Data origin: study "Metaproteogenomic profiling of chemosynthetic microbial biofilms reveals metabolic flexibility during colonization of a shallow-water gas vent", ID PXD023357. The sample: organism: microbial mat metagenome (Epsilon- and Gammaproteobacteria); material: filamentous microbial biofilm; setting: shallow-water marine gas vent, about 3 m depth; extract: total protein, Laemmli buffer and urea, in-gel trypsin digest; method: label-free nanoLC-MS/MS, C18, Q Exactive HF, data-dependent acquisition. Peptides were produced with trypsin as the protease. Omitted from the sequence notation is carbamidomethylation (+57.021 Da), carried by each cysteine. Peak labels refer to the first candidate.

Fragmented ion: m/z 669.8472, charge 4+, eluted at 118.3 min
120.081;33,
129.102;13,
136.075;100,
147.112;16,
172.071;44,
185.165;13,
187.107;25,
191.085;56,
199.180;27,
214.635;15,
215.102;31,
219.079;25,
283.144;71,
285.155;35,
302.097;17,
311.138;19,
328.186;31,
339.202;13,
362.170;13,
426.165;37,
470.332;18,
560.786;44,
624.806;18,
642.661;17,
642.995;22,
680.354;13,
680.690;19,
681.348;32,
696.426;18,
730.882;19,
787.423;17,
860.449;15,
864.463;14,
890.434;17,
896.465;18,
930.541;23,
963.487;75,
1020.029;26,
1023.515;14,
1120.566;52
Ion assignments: 147.11 is y1 | 470.33 is y4 | 696.43 is y6 | 930.54 is y8 | 963.49 is y17++ | 642.66 is y17+++ | 1020.03 is y18++ | 680.35 is y18+++ | 311.14 is b2 | 426.17 is b3 | 129.10 is y1-H2O | 283.14 is a2 | 187.11 is int. DV-CO | 215.10 is int. DV | 328.19 is int. DVL | 362.17 is int. FDV | 120.08 is imm F | 136.08 is imm Y | 643.00 is y17+++ isotope | 680.69 is y18+++ isotope
Top hit: YFDVLIGSEDVENHKPHPEPIIK
Certainty: probable, 90%
Matched intensity: 55% | Neutral mass: 2675.360 Da | Order taken from the database: Y1-F2, V4-L5, G7-K15, P16-H17, P18-E19, P20-I22